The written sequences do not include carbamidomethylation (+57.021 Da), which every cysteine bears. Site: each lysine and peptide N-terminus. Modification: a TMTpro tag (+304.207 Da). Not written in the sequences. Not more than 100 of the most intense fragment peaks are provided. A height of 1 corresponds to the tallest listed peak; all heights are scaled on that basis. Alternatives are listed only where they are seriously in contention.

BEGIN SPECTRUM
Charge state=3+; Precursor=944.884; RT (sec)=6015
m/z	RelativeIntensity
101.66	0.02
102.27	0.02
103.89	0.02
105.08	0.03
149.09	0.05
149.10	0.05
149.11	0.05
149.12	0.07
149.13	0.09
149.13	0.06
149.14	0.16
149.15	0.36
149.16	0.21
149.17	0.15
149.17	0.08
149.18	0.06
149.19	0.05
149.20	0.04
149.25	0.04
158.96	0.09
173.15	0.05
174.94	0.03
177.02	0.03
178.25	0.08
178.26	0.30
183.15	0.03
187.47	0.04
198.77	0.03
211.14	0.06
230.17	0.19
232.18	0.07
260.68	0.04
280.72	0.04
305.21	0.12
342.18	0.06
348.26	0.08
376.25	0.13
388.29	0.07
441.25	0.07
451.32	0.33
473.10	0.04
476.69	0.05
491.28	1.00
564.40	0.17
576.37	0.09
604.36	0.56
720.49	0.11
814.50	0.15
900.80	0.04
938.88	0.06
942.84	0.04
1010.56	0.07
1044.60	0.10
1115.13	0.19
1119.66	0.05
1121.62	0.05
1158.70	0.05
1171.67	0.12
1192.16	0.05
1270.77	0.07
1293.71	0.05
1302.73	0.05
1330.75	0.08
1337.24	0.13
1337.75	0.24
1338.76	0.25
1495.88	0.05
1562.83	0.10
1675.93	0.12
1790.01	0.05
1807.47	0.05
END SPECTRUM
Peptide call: ADIPLMVIIGEQERNEGVIK (high)
Mods: only the fixed ones
Intensity explained: 48%
Protein match: Histidine--tRNA ligase, mitochondrial (Hars2, Q99KK9)
Precursor neutral mass: 2831.630 Da
Residues the ladder does not order: P4-L5, M6-V7, G10-E16, G17-V18
Ions assigned: internal IP-CO = 183.15, internal IP = 211.14, cleaved tag = 305.21, internal PLM = 342.18, a1 = 348.26, b1 = 376.25, internal PLMV = 441.25, y1 = 451.32, b2 = 491.28, y2 = 564.40, a3 = 576.37, b3 = 604.36, y4 = 720.49, b5 = 814.50, prec-H2O+++ = 938.88, b7 = 1044.60, y17++ = 1115.13, y18++ = 1171.67, b9 = 1270.77, y11 = 1562.83, y12 = 1675.93

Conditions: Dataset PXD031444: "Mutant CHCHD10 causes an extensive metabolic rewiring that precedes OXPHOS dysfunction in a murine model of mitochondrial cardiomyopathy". organism=Mus musculus. Sample conditions: material: heart. The protease here was trypsin. Measured on Orbitrap Fusion Lumos (HCD).